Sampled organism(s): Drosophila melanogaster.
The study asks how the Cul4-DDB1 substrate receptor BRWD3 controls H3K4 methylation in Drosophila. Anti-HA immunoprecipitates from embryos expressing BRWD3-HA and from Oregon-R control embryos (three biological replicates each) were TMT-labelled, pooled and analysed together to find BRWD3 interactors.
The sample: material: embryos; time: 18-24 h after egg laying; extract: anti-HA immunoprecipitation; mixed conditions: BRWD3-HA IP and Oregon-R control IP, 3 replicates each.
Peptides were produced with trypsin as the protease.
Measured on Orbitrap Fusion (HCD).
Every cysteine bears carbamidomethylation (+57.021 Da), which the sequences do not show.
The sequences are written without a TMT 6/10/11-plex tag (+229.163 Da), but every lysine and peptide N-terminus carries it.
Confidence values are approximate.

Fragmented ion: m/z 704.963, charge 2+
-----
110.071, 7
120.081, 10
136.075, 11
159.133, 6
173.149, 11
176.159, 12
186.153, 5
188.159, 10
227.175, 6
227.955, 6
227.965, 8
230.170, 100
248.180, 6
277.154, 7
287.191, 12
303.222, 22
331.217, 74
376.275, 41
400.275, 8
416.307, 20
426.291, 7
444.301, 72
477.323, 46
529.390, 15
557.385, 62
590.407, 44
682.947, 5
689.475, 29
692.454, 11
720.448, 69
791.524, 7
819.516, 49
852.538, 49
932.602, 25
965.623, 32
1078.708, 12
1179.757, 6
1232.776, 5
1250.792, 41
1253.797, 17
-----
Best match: TIIYVLTK
Confidence: very high, 99%
Modified residues: only the fixed ones
Calculated mass: 1407.9107 Da
Bond coverage: 7 of 7
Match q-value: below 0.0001
Source protein: RE68367p (TwdlG, Q9VMZ6)
Location: 173-180
Observed mass: 1407.911 Da
Order taken from the database: none
Peak identities:
230.170 → whole tag
331.217 → b1
444.301 → b2
720.448 → b4
557.385 → b3
852.538 → y5
819.516 → b5
477.323 → y2
590.407 → y3
376.275 → y1
965.623 → y6
689.475 → y4
932.602 → b6
303.222 → a1
416.307 → a2
529.390 → a3
1078.708 → y7
692.454 → a4
136.075 → imm Y
277.154 → internal IY
791.524 → a5
426.291 → b2-H2O
227.175 → internal II